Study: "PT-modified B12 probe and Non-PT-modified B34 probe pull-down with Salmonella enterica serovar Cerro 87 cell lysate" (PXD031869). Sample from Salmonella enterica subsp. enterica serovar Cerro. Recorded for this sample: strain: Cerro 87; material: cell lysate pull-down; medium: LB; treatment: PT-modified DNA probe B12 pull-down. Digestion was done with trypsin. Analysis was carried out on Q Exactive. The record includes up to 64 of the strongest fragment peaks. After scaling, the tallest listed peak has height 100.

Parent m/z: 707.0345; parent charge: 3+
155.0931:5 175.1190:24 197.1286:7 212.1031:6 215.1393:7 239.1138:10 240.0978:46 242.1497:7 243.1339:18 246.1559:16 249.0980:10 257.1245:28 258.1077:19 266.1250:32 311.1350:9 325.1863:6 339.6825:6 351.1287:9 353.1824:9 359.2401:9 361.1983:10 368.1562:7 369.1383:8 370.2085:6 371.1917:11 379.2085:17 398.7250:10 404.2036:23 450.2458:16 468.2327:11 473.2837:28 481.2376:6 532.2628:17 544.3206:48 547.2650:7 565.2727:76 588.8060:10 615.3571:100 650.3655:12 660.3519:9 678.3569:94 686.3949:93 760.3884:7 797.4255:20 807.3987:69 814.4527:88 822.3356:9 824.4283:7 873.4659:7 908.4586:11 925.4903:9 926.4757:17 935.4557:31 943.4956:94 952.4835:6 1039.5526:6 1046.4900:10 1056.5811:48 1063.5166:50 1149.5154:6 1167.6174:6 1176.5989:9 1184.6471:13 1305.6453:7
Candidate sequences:
- HQLADIEQQLEQAAANIAR, 0.99
Calculated monoisotopic mass: 2118.0818 Da | Cleavages seen: 17 of 18 | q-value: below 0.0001 | Residues whose order the peaks leave open: H1-Q2
Assigned peaks: 175.1190 [y1]; 215.1393 [int(IE-CO)]; 240.0978 [int(EQ-H2O)]; 242.1497 [int(QL)]; 243.1339 [int(IE)]; 246.1559 [y2]; 249.0980 [b2-NH3]; 257.1245 [int(QQ)]; 258.1077 [int(EQ)]; 266.1250 [b2]; 339.6825 [b6++]; 353.1824 [int(IEQ-H2O)]; 359.2401 [y3]; 361.1983 [b3-H2O]; 370.2085 [int(QQL)]; 371.1917 [int(IEQ)]; 379.2085 [b3]; 404.2036 [b7++]; 450.2458 [b4]; 468.2327 [b8++]; 473.2837 [y4]; 532.2628 [b9++]; 544.3206 [y5]; 547.2650 [b5-H2O]; 565.2727 [b5]; 588.8060 [b10++]; 615.3571 [y6]; 650.3655 [a6]; 660.3519 [b6-H2O]; 678.3569 [b6]; 686.3949 [y7]; 797.4255 [y8-NH3]; 807.3987 [b7]; 814.4527 [y8]; 925.4903 [y9-H2O]; 926.4757 [y9-NH3]; 935.4557 [b8]; 943.4956 [y9]; 1039.5526 [y10-NH3]; 1046.4900 [b9-NH3]; 1056.5811 [y10]; 1063.5166 [b9]; 1167.6174 [y11-NH3]; 1176.5989 [b10]; 1184.6471 [y11]; 1305.6453 [b11]